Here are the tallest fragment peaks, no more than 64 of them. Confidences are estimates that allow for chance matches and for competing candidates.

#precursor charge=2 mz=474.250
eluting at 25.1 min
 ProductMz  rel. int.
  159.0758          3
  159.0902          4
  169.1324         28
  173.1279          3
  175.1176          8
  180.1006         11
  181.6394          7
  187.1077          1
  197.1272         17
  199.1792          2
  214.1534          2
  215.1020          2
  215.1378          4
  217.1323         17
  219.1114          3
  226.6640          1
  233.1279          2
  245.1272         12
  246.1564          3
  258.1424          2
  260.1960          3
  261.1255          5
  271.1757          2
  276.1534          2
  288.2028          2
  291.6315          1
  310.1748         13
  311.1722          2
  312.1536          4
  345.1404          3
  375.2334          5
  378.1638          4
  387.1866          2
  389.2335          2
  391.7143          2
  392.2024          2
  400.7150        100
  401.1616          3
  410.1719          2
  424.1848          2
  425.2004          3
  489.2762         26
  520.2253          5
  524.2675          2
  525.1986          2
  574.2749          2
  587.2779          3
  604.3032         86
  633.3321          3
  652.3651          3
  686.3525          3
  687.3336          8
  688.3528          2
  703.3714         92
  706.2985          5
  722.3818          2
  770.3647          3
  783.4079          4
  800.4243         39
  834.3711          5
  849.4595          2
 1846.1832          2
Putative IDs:
#1 FPVDNSLR: secure, 99%
Chemical formula: C42H66N12O13 | Calculated mass: 946.4872 Da | Matched intensity: 76% | Cleavages seen: 7 of 7 | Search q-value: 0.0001 | Species: Saccharomyces cerevisiae | Observed mass: 946.485 Da
Assigned peaks:
175.1176 → y1
288.2028 → y2
375.2334 → y3
489.2762 → y4
604.3032 → y5
703.3714 → y6
800.4243 → y7
400.7150 → y7++
245.1272 → b2
271.1757 → y2-NH3
587.2779 → y5-NH3
391.7143 → y7-H2O++
392.2024 → y7-NH3++
217.1323 → a2
169.1324 → int PV-CO
187.1077 → int VD-CO
197.1272 → int PV
215.1020 → int VD
312.1536 → int PVD

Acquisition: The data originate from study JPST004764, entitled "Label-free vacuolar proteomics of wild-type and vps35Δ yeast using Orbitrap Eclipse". The sample originates from Saccharomyces cerevisiae. Sample conditions: strain: BY4741; material: isolated vacuoles; genotype: vps35 deletion; time: stationary phase. The proteins underwent trypsin digestion. The spectra come from Orbitrap Eclipse, and fragmentation was by HCD.